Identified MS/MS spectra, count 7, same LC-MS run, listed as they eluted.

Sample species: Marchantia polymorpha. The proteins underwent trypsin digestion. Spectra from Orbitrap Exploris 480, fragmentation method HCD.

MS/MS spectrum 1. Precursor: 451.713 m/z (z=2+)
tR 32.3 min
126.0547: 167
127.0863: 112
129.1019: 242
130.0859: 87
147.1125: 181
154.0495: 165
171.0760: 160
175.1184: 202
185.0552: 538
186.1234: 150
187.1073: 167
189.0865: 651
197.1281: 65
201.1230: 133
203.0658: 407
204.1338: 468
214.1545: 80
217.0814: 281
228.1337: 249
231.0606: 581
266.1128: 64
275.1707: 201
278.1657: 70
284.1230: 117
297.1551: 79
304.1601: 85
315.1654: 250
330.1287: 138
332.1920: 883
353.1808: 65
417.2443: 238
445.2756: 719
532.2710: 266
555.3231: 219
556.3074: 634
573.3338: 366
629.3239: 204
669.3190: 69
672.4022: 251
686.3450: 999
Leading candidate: SEGPDLER
Conf.: near certain, 99%
Mods: none; Residues whose order the peaks leave open: S1-E2
Marked peaks: y1+ (175.1184); y2+ (304.1601); y3+ (417.2443); y4+ (532.2710); y5+ (629.3239); y5++ (315.1654); y6+ (686.3450); b2+ (217.0814); y6-NH3+ (669.3190); a2+ (189.0865); int EGP-H2O (266.1128); int EGP (284.1230)

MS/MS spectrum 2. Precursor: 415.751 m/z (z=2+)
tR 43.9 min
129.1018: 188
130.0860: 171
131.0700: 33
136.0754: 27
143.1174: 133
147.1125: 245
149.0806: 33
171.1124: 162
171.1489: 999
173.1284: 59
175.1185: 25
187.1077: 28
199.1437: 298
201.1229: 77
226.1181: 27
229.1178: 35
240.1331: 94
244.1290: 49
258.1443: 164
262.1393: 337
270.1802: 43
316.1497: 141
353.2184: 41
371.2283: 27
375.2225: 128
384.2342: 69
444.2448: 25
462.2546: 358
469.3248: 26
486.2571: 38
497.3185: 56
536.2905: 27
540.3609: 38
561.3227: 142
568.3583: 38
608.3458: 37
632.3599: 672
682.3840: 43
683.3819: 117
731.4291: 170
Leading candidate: VVAVSLDK
Conf.: near certain, 99%
Mods: none; Residues whose order the peaks leave open: none
Marked peaks: y1+ (147.1125); y2+ (262.1393); y3+ (375.2225); y4+ (462.2546); y5+ (561.3227); y6+ (632.3599); y7+ (731.4291); b2+ (199.1437); b3+ (270.1802); y1-H2O+ (129.1018); y1-NH3+ (130.0860); y2-H2O+ (244.1290); y4-H2O+ (444.2448); a2+ (171.1489); int VA-CO (143.1174); int VA (171.1124); int SL-CO (173.1284); int VS (187.1077); int SL (201.1229); int LD (229.1178); int AVS-H2O (240.1331); int AVS (258.1443); int SLD (316.1497); int AVSL (371.2283)

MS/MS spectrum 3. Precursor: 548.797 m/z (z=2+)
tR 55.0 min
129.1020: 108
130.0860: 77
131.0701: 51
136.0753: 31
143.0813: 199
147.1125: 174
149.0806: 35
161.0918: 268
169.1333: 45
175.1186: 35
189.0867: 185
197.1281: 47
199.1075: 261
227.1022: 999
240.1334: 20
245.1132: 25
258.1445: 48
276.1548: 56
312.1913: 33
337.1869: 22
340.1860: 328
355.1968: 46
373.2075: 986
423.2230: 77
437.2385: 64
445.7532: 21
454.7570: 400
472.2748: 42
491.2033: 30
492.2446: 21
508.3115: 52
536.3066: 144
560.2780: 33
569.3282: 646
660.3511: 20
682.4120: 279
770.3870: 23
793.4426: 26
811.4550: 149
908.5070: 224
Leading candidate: STPEIPVPEK
Conf.: near certain, 99%
Mods: none; Source protein: Uncharacterized protein (AXG93_163s1270, A0A176VCA7); Residues whose order the peaks leave open: S1-T2
Marked peaks: y1+ (147.1125); y2+ (276.1548); y3+ (373.2075); y4+ (472.2748); y5+ (569.3282); y6+ (682.4120); y7+ (811.4550); y8+ (908.5070); y8++ (454.7570); b2+ (189.0867); y1-H2O+ (129.1020); y1-NH3+ (130.0860); y3-H2O+ (355.1968); y7-H2O+ (793.4426); y8-H2O++ (445.7532); a2+ (161.0918); a3+ (258.1445); int PV-CO (169.1333); int PV (197.1281); int TP (199.1075); int PE (227.1022); int PEI (340.1860); int PVPE (423.2230); int PEIP (437.2385); int PEIPV (536.3066)

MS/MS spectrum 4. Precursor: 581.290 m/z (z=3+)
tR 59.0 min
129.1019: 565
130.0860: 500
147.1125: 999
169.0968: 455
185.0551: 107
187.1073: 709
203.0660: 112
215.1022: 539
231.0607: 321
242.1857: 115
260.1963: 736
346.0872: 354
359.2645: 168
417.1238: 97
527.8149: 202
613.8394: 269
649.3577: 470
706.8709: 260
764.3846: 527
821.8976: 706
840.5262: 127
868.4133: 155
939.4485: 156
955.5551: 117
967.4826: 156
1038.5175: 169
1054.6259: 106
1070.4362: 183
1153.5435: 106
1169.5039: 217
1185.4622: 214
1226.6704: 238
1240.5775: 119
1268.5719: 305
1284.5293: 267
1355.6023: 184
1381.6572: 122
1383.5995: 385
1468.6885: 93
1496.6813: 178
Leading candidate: VDDDAGDVDRPEVVLK
Conf.: near certain, 99%
Mods: none; Source protein: RNA helicase (AXG93_1923s1700, A0A176VDJ7); Residues whose order the peaks leave open: G6-D7, R10-E12
Marked peaks: y1+ (147.1125); y2+ (260.1963); y3+ (359.2645); y7+ (840.5262); y8+ (955.5551); y9+ (1054.6259); y9++ (527.8149); y11+ (1226.6704); y11++ (613.8394); y12++ (649.3577); y13++ (706.8709); y14++ (764.3846); y15++ (821.8976); b2+ (215.1022); b12+ (1284.5293); b13+ (1383.5995); y1-H2O+ (129.1019); y1-NH3+ (130.0860); y2-H2O+ (242.1857); a2+ (187.1073); a13+ (1355.6023); int DD-CO (203.0660); int DD (231.0607); int DDD (346.0872); int DDDA (417.1238)

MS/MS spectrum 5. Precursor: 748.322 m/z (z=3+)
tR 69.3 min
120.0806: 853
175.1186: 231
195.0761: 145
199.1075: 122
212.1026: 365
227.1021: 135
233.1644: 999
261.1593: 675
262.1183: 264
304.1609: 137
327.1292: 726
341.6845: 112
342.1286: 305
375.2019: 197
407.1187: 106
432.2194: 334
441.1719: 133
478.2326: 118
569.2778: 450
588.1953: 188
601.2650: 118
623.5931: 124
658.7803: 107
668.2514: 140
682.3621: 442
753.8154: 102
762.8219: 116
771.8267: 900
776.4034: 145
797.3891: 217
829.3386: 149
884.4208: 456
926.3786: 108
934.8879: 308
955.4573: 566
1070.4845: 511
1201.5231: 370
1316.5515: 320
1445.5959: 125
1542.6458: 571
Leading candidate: IFNPNDPEDMDASDLHQER
Conf.: very likely, 90%
Mods: none; Residues whose order the peaks leave open: I1-F2, P4-N5
Marked peaks: y1+ (175.1186); y2+ (304.1609); y3+ (432.2194); y4+ (569.2778); y5+ (682.3621); y5++ (341.6845); y6+ (797.3891); y7+ (884.4208); y8+ (955.4573); y8++ (478.2326); y9+ (1070.4845); y10+ (1201.5231); y10++ (601.2650); y11+ (1316.5515); y11++ (658.7803); y12+ (1445.5959); y13+ (1542.6458); y13++ (771.8267); y14++ (829.3386); y16++ (934.8879); y16+++ (623.5931); b2+ (261.1593); b3+ (375.2019); y13-H2O++ (762.8219); y16-NH3++ (926.3786); a2+ (233.1644); int PE-CO (199.1075); int NP (212.1026); int PE (227.1021); int FN (262.1183); int PND (327.1292); int DPE (342.1286); int NPND (441.1719); int PEDMD (588.1953); int PNDPED (668.2514); immonium F (120.0806)

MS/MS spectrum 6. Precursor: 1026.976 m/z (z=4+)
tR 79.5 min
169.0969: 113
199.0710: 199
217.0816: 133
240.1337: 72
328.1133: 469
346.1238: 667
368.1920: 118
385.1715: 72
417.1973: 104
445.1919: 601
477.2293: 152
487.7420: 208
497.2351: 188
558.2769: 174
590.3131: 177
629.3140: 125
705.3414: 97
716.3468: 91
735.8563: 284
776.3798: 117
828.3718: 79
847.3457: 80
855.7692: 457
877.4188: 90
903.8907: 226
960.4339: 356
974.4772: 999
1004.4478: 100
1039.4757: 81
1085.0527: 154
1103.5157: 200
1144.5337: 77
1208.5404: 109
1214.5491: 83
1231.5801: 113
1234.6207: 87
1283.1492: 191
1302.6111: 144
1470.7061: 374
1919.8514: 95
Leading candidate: DTEVIASPPTNAEQHDEKDTDDILPAAQEPTADLSQDK
Conf.: very likely, 90%
Mods: none; Source protein: Uncharacterized protein (AXG93_2381s1380, A0A176VQ56); Residues whose order the peaks leave open: D1-T2, P8-D19, T20-L24, P25-A26, S35-K38
Marked peaks: y4+ (477.2293); y5+ (590.3131); y6+ (705.3414); y7+ (776.3798); y8+ (877.4188); y9+ (974.4772); y9++ (487.7420); y10+ (1103.5157); y11+ (1231.5801); y12+ (1302.6111); y14+ (1470.7061); y14++ (735.8563); b2+ (217.0816); b3+ (346.1238); b4+ (445.1919); b5+ (558.2769); b6+ (629.3140); b7+ (716.3468); b19++ (1039.4757); y11-NH3+ (1214.5491); b2-H2O+ (199.0710); b3-H2O+ (328.1133); a4+ (417.1973); int PA (169.0969); int PAA (240.1337); int PAAQ (368.1920); int PTAD (385.1715); int PAAQE (497.2351)

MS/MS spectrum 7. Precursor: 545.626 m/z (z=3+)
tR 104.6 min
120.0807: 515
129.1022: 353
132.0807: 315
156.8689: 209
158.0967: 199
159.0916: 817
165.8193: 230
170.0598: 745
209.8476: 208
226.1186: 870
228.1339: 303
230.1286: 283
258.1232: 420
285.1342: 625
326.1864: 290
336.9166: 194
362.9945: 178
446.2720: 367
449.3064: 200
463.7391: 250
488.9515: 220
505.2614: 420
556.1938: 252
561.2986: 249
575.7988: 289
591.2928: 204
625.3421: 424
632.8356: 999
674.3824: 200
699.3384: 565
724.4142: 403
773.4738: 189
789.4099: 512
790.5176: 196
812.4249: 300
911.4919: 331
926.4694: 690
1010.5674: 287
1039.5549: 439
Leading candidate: WAIPQLHDIDALSR
Conf.: near certain, 99%
Mods: none; Residues whose order the peaks leave open: W1-A2, P4-Q5, A11-R14
Marked peaks: y4+ (446.2720); y5+ (561.2986); y6+ (674.3824); y7+ (789.4099); y8+ (926.4694); y8++ (463.7391); y9+ (1039.5549); y11++ (632.8356); b2+ (258.1232); y10-NH3++ (575.7988); a2+ (230.1286); int PQLHD (591.2928); immonium W (159.0916)